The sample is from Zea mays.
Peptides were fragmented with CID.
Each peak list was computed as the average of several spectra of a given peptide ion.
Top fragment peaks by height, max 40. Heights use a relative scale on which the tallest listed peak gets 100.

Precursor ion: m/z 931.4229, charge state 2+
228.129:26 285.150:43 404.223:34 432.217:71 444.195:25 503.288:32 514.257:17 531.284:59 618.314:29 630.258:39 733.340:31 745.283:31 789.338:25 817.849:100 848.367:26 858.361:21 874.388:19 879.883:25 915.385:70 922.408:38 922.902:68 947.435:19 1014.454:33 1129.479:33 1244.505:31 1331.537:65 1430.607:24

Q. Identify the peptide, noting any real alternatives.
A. NIGFVSN(deam)DVGLDADHC(cam)K (0.99)

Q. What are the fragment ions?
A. 817.849 y15(2+); 432.217 b4; 915.385 y8; 922.902 prec-NH3(2+); 1331.537 y12; 531.284 b5; 285.150 b3; 630.258 y5; 922.408 prec-H2O(2+); 404.223 a4; 1014.454 y9; 1129.479 y10; 503.288 a5; 1244.505 y11; 745.283 y6; 733.340 b7; 618.314 b6; 848.367 b8; 228.129 b2; 444.195 y3; 789.338 y14(2+); 1430.607 y13; 858.361 y7; 947.435 b9; 874.388 y16(2+); 514.257 b5-NH3

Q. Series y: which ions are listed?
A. y3, y5, y6, y7, y8, y9, y10, y11, y12, y13, y14, y15 and y16.

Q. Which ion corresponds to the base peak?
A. The peak at m/z 817.849 is assigned to y15(2+), which represents the last 15 residues (GFVSNDVGLDADHCK), charge 2+.

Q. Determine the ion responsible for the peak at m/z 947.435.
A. Identity of m/z 947.435: b9 - the first 9 residues (NIGFVSNDV), charge 1+.

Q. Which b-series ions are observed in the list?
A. b2, b3, b4, b5, b6, b7, b8 and b9.